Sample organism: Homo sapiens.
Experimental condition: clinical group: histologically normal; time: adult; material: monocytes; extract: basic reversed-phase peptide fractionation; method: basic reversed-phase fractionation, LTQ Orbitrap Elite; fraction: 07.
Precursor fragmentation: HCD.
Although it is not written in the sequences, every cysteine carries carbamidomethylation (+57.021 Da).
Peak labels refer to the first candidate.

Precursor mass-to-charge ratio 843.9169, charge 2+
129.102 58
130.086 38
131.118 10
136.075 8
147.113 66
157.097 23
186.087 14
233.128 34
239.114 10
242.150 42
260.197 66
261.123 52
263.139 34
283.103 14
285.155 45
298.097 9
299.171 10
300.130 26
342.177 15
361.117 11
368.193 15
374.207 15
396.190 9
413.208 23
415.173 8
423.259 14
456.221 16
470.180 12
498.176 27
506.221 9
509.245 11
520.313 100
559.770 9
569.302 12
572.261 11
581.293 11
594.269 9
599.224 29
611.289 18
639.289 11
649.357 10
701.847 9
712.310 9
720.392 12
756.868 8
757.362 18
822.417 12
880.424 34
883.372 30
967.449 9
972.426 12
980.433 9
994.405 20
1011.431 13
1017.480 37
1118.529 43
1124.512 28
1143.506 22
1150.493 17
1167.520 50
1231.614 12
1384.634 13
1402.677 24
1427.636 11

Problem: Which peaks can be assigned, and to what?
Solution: 147.113 (y1 +K) | 260.197 (y2 +I) | 423.259 (y3 +Y) | 520.313 (y4 +P) | 649.357 (y5 +E) | 720.392 (y6 +A) | 880.424 (y7 +C) | 1017.480 (y8 +H) | 509.245 (y8^2) | 1118.529 (y9 +T) | 559.770 (y9^2) | 1231.614 (y10 +I) | 1402.677 (y12 +GN) | 701.847 (y12^2) | 157.097 (b1 +[Carbamyl]-L) | 285.155 (b2 +Q) | 342.177 (b3 +G) | 456.221 (b4 +N) | 569.302 (b5 +I) | 967.449 (b8 +THC) | 1167.520 (b10 +AE) | 1427.636 (b12 +PY) | 130.086 (y1-NH3) | 756.868 (y13-H2O^2) | 757.362 (y13-NH3^2) | 1150.493 (b10-NH3) | 129.102 (a1) | 186.087 (internal QG) | 233.128 (internal PY-CO) | 239.114 (internal TH) | 261.123 (internal PY) | 298.097 (internal HC) | 300.130 (internal QGN) | 361.117 (internal CAE) | 374.207 (internal PYI) | 470.180 (internal THCA) | 498.176 (internal HCAE) | 136.075 (Y immonium)

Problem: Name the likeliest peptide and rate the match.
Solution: [Carbamyl]-LQGNITHCAEPYIK
Chance of being right: 0.99

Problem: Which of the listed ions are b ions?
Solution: b1, b2, b3, b4, b5, b8, b10 and b12.

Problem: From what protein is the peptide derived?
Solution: Dedicator of cytokinesis protein 11 (DOCK11, Q5JSL3), residues 485 to 498.

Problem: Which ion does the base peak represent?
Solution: Peak m/z 520.313 -> y4: the last 4 residues (PYIK), charge 1+.

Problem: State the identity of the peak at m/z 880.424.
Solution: The signal at m/z 880.424 is annotated y7: the last 7 residues (CAEPYIK), charge 1+.